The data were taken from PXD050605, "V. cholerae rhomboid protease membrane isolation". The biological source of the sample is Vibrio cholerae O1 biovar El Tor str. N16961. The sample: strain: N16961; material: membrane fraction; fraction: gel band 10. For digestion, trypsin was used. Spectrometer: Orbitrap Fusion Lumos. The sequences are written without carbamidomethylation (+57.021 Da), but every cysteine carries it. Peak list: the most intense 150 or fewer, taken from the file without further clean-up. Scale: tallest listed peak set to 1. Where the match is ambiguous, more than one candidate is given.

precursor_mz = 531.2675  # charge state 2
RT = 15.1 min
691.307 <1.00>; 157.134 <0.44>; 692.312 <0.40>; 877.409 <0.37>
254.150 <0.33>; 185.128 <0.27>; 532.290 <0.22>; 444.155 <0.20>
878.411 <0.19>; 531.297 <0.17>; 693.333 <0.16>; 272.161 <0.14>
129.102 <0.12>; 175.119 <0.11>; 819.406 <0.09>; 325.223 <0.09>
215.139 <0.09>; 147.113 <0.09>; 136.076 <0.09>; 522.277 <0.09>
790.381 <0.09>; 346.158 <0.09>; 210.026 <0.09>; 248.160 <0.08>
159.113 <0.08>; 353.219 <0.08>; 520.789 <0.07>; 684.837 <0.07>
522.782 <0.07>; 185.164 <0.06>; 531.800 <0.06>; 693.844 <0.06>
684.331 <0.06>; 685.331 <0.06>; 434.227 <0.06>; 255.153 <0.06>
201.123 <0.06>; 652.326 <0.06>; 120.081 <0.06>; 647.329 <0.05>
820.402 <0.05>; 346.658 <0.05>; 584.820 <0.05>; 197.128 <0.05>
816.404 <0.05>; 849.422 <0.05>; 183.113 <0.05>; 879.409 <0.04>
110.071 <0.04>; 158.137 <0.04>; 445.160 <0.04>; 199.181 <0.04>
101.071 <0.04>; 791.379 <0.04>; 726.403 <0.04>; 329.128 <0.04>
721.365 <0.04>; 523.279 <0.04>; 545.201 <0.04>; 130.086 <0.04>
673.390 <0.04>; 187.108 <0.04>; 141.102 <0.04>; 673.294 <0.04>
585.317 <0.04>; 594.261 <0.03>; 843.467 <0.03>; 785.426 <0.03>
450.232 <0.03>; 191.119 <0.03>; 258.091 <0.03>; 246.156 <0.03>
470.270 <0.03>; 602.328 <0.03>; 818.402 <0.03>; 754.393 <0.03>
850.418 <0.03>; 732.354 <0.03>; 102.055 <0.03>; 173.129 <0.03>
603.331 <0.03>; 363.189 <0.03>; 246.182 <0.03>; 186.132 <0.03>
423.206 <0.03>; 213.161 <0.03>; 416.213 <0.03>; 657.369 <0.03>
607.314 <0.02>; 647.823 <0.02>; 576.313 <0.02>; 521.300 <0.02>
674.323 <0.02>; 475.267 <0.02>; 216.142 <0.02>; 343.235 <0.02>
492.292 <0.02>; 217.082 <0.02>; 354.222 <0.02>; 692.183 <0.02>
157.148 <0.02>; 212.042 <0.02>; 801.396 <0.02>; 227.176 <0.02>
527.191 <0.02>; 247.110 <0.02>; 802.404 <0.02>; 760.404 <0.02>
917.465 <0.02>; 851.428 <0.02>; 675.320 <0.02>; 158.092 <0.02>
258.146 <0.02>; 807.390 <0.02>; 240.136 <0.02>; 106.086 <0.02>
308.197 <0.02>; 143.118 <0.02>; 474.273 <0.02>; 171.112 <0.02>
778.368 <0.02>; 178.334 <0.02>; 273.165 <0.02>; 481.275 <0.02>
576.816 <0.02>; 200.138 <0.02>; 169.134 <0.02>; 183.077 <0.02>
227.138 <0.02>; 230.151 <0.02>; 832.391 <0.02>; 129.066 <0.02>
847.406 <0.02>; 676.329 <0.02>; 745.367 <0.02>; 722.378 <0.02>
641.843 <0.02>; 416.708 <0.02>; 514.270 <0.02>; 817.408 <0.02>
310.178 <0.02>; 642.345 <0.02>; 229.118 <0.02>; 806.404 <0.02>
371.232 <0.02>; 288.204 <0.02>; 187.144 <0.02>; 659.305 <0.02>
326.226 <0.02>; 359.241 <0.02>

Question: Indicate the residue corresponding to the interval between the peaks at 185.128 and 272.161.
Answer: The spacing comes out at 87.033. That corresponds to serine (S), residue mass 87.032.

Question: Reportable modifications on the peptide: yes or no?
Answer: No, nothing to report.

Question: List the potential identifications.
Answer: ALSVPCADTK [high, 99%]

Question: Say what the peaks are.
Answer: 147.113 -> y1; 248.160 -> y2; 363.189 -> y3; 434.227 -> y4; 594.261 -> y5; 691.307 -> y6; 346.158 -> y6++; 790.381 -> y7; 877.409 -> y8; 185.128 -> b2; 272.161 -> b3; 371.232 -> b4; 129.102 -> y1-H2O; 130.086 -> y1-NH3; 230.151 -> y2-H2O; 416.213 -> y4-H2O; 673.294 -> y6-H2O; 254.150 -> b3-H2O; 353.219 -> b4-H2O; 157.134 -> a2; 343.235 -> a4; 159.113 -> internal SV-CO; 169.134 -> internal VP-CO; 173.129 -> internal LS-CO; 183.113 -> internal LS-H2O; 187.108 -> internal SV; 197.128 -> internal VP; 201.123 -> internal LS; 217.082 -> internal DT; 258.091 -> internal PC; 329.128 -> internal PCA; 444.155 -> internal PCAD; 545.201 -> internal PCADT; 158.137 -> a2 M+1; 186.132 -> b2 M+1; 255.153 -> b3-H2O M+1; 273.165 -> b3 M+1; 346.658 -> y6++ M+1; 354.222 -> b4-H2O M+1; 445.160 -> internal PCAD M+1; 692.312 -> y6 M+1; 791.379 -> y7 M+1; 878.411 -> y8 M+1; 879.409 -> y8 M+2

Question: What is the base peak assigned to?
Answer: m/z 691.307 is y6: the last 6 residues (PCADTK), charge 1+.